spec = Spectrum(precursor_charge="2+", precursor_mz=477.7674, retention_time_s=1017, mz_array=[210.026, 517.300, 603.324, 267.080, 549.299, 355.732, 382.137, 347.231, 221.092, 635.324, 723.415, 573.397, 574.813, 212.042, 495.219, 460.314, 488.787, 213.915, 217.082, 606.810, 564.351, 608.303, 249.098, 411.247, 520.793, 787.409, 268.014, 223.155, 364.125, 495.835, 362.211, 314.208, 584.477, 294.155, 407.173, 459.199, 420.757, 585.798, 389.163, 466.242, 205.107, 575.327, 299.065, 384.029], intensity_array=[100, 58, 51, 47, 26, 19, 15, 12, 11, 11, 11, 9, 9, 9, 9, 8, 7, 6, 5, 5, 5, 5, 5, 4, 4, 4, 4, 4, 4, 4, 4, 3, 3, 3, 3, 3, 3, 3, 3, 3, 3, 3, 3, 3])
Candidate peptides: {"DEHLLK[+72.0211]K": 0.85}
Chemical formula: C42H71N11O14
Calculated mass: 953.5182 Da
Precursor mass error: +2.1 ppm
Precursor neutral mass: 953.520 Da
Peak labels: y2 at 347.231, y3 at 460.314, y4 at 573.397, y5(2+) at 355.732, b3 at 382.137, b4 at 495.219, b5 at 608.303, y6-H2O(2+) at 411.247, b3-H2O at 364.125, a2 at 217.082

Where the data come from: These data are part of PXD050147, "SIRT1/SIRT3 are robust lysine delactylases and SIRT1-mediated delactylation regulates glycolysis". The biological material was derived from Homo sapiens. Experimental condition: strain: HepG2; material: cells; health: hepatoblastoma; genotype: SIRT1 knockout; extract: lysine lactylation peptide enrichment (pan anti-Kla). Protease: trypsin. Acquisition: HCD on Q Exactive HF.